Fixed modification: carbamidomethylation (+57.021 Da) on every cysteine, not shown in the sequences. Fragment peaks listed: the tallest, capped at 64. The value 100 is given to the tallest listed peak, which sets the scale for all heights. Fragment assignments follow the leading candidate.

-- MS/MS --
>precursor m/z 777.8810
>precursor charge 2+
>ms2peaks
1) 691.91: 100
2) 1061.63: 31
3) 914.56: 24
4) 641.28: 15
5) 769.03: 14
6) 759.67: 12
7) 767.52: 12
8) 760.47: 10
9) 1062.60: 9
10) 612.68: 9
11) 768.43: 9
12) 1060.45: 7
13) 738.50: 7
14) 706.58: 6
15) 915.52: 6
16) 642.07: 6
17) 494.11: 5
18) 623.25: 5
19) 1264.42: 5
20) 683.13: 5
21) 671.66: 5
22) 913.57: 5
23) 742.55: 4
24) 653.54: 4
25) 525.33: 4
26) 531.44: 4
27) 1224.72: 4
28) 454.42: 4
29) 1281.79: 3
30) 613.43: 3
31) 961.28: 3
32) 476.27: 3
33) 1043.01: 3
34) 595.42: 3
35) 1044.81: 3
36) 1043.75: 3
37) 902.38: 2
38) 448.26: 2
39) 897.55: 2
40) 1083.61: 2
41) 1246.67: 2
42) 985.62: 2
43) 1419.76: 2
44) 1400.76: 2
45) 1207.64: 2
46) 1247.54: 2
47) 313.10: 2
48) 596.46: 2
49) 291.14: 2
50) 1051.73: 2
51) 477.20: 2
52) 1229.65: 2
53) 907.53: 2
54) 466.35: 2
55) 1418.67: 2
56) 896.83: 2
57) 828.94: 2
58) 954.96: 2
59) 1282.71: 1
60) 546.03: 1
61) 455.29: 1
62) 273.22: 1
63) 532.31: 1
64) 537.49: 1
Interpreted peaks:
m/z 454.42: y3 +YK(+8.01)K(+8.01)
m/z 525.33: y4 +A
m/z 653.54: y5 +Q
m/z 767.52: y6 +N
m/z 914.56: y7 +F
m/z 1061.63: y8 +F
m/z 531.44: y8^2+
m/z 1224.72: y9 +Y
m/z 612.68: y9^2+
m/z 1281.79: y10 +G
m/z 691.91: y11^2+ +T
m/z 494.11: b5
m/z 641.28: b6 +F
m/z 902.38: b8 +FN
m/z 1264.42: b11 +QAY
m/z 897.55: y7-NH3
m/z 313.10: b4-H2O
m/z 476.27: b5-H2O
m/z 623.25: b6-H2O
m/z 1083.61: b10-H2O
m/z 1246.67: b11-H2O
m/z 769.03: prec-H2O^2+
m/z 455.29: y3 M+1
m/z 915.52: y7 M+1
m/z 1062.60: y8 M+1
m/z 1282.71: y10 M+1
Candidates:
  GDTGYFFNQAYK(+8.01)K(+8.01) [99%]
Chemical formula: C60[13C]12H99N13[15N]4O21 | Error: -0.7 ppm | Intensity explained: 68% | Cleavages seen: 10 of 12 | Taxon: Staphylococcus aureus | Measured neutral mass: 1553.747 Da

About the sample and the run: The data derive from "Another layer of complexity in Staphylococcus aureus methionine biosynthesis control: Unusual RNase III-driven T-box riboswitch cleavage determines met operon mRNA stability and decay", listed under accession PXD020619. Biological source: Staphylococcus aureus subsp. aureus str. Newman. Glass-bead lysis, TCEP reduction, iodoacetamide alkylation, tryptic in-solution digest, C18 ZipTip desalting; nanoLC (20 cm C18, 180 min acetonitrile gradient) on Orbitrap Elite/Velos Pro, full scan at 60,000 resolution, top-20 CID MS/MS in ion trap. Experimental condition: strain: Newman; material: cells; medium: chemically defined medium without methionine; treatment: methionine addition after methionine deprivation; dose: 10 mM methionine. Digestion: trypsin. MS2 resolution: low (0.5 m/z tolerance).